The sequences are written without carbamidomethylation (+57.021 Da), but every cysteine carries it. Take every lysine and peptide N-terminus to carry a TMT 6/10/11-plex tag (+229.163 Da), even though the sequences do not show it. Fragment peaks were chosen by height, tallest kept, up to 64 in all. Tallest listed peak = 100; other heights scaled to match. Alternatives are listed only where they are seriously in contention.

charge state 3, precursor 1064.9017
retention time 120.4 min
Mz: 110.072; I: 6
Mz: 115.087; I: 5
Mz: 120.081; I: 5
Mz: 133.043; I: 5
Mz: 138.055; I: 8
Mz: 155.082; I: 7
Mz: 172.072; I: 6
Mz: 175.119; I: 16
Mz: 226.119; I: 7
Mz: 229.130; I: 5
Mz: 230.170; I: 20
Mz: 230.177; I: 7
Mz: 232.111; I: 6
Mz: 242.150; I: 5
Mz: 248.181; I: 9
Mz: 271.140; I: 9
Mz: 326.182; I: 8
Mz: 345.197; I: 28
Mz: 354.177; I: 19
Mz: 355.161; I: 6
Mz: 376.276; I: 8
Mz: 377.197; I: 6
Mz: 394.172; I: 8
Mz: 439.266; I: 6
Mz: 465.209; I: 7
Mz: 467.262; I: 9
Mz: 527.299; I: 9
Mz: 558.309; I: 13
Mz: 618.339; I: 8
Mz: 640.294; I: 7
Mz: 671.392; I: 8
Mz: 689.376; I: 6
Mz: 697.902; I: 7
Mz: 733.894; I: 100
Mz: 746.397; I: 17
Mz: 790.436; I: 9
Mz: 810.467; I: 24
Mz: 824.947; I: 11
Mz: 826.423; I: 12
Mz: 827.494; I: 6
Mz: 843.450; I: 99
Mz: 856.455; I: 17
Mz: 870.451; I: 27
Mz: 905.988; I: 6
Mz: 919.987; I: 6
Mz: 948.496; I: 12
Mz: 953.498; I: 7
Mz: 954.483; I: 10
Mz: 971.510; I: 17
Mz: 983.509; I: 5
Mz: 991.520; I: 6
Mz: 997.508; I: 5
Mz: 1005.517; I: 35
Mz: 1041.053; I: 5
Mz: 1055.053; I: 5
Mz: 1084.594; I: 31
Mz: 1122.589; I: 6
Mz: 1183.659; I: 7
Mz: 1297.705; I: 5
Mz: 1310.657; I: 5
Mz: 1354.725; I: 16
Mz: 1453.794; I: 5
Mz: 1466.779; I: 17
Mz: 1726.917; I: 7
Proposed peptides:
1) DVNLRPEQLGDICVGNVLQPGAGAIMAR (confidence 99%)
Modifications: only the fixed ones; Chemical formula: C133[13C]4H231N40[15N]O42S2; Mass error: +2.7 ppm; Share of listed intensity explained: 80%; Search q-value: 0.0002
Ion assignments: y1 = 175.119 | y3 = 377.197 | y6 = 618.339 | y7 = 689.376 | y8 = 746.397 | y9 = 843.450 | y10 = 971.510 | y11 = 1084.594 | y12 = 1183.659 | y13 = 1297.705 | y14 = 1354.725 | y15 = 1453.794 | y17 = 1726.917 | b1 = 345.197 | b3 = 558.309 | b4 = 671.392 | b5 = 827.494 | b7^2 = 527.299 | b11 = 1466.779 | b11^2 = 733.894 | b12^2 = 790.436 | b13^2 = 870.451 | b14^2 = 919.987 | b15^2 = 948.496 | b16^2 = 1005.517 | b17^2 = 1055.053 | y2-NH3 = 229.130 | y9-NH3 = 826.423 | y10-NH3 = 954.483 | b5-NH3 = 810.467 | int(PG) = 155.082 | int(GN) = 172.072 | int(QP) = 226.119 | int(QL) = 242.150 | int(VGN) = 271.140 | int(QPGA) = 354.177 | int(PEQ) = 355.161 | int(PGAGAI) = 467.262 | int(PEQLGD) = 640.294 | imm(C(cam)) = 133.043 | intact tag = 230.170

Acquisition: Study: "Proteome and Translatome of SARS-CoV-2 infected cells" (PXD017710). The sample material stems from Homo sapiens. Recorded for this sample: run type: fraction series; material: cells; fraction: 5. The digest was prepared with trypsin. Spectra were acquired by HCD fragmentation; the instrument was Q Exactive HF.